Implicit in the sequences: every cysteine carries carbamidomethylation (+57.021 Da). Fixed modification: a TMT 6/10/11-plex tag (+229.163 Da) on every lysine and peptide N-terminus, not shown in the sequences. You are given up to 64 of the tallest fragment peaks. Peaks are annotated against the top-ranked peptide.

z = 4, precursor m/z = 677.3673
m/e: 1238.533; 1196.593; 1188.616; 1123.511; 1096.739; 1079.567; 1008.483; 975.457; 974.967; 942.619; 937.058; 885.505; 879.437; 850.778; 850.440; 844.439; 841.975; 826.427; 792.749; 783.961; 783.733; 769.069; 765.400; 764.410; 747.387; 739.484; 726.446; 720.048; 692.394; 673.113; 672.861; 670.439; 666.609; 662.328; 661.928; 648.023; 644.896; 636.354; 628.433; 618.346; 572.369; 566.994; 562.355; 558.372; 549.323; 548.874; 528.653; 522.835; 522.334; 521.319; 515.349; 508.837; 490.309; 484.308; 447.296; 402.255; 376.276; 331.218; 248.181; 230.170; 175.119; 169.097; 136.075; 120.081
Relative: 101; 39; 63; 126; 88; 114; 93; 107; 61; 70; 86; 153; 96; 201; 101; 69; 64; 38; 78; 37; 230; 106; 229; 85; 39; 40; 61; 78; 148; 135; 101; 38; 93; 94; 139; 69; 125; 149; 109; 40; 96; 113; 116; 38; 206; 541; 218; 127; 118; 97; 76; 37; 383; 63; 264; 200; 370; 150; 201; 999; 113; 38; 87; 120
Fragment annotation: 376.28 [y1], 1096.74 [y8], 548.87 [y8(2+)], 670.44 [y10(2+)], 447.30 [y10(3+)], 490.31 [y11(3+)], 528.65 [y12(3+)], 566.99 [y13(3+)], 648.02 [y15(3+)], 1079.57 [y17(2+)], 720.05 [y17(3+)], 769.07 [y18(3+)], 1188.62 [y19(2+)], 792.75 [y19(3+)], 331.22 [b1], 402.26 [b2], 549.32 [b3], 636.35 [b4], 765.40 [b5], 879.44 [b6], 1008.48 [b7], 1123.51 [b8], 1238.53 [b9], 515.35 [y2-NH3], 628.43 [y3-NH3], 661.93 [y10-NH3(2+)], 726.45 [y11-NH3(2+)], 783.96 [y12-NH3(2+)], 618.35 [b4-H2O], 747.39 [b5-H2O], 672.86 [parent-H2O(4+)], 673.11 [parent-NH3(4+)], 169.10 [int(PA)], 120.08 [Imm-F], 230.17 [cleaved tag]
Sequences that fit:
1. TAFSENEDDESRPAVALIRK (confident)
Theoretical neutral mass: 2705.4390 Da
Organism: Homo sapiens
Stretches of unproven order: S11-R12, P13-R19

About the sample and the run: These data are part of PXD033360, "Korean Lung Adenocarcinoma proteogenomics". The analysed material came from Homo sapiens. Sample conditions: material: lung tissue; clinical group: never-smoker lung adenocarcinoma without EGFR or ALK alteration; extract: tryptic peptides, high-pH reversed-phase fraction, global proteome; fraction: 17. The proteins underwent trypsin digestion. The instrument in this experiment was Q Exactive; ions were fragmented by HCD.